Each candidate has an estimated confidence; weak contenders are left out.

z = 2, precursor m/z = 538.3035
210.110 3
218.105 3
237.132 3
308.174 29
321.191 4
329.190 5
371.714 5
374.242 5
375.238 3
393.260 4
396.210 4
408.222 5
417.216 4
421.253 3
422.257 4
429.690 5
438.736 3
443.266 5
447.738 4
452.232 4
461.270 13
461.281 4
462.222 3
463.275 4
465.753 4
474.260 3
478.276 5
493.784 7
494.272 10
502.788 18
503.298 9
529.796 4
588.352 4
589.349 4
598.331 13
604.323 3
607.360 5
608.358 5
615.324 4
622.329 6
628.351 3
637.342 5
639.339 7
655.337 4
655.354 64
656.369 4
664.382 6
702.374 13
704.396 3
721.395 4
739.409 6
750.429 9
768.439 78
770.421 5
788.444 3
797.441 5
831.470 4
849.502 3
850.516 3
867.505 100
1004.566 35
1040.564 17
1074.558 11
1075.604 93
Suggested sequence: AHVLGHSLGGK
Match probability: 0.99
Other contenders: none close
Calculated monoisotopic mass: 1074.5934 Da; Error: -0.9 ppm; Measured neutral mass: 1074.592 Da; Order taken from the database: G9-K11
Peak identities: 374.24 (y4); 461.27 (y5); 598.33 (y6); 655.35 (y7); 768.44 (y8); 867.51 (y9); 1004.57 (y10); 502.79 (y10 2+); 308.17 (b3); 421.25 (b4); 478.28 (b5); 615.32 (b6); 702.37 (b7); 408.22 (b8 2+); 443.27 (y5-H2O); 637.34 (y7-H2O); 750.43 (y8-H2O); 849.50 (y9-H2O); 493.78 (y10-H2O 2+); 494.27 (y10-NH3 2+); 797.44 (b8-H2O); 393.26 (a4); 529.80 (prec-NH3 2+); 1075.60 (prec)

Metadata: The material is from Chryseobacterium nematophagum. Sample details: material: culture supernatant (secreted proteins); genotype: wild type; time: overnight culture; extract: TCA precipitation. The enzyme used for digestion was trypsin. Acquired on timsTOF HT.